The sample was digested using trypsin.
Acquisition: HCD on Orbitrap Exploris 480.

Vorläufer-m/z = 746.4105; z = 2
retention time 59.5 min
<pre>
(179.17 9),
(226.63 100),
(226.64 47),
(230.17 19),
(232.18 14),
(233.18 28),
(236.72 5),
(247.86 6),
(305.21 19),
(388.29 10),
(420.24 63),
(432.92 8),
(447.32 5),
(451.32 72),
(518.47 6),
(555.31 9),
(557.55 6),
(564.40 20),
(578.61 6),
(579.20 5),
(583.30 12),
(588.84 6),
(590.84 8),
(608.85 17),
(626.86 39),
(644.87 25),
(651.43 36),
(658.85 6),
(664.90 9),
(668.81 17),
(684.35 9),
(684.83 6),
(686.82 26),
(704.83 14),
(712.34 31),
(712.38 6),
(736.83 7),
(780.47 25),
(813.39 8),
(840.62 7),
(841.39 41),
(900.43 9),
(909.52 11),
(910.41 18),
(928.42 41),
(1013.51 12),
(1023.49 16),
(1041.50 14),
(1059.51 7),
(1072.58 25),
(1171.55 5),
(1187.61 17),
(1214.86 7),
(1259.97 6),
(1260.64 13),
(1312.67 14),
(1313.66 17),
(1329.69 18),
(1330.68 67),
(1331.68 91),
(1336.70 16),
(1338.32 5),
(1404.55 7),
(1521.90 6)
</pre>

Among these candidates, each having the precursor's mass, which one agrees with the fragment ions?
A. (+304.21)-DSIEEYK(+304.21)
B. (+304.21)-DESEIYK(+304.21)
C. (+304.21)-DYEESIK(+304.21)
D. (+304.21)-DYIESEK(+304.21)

(C)

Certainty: very strong
Matched peaks: y1 at 451.32, b1 at 420.24, b5 at 928.42, b4 at 841.39, y3 at 651.43, b3 at 712.34, y4 at 780.47, y6 at 1072.58, y2 at 564.40, cleaved tag at 305.21, b5-H2O at 910.41, b6-H2O at 1023.49, b6 at 1041.50, a6 at 1013.51, b2 at 583.30, y5 at 909.52, a3 at 684.35, a5 at 900.43, a2 at 555.31, a4 at 813.39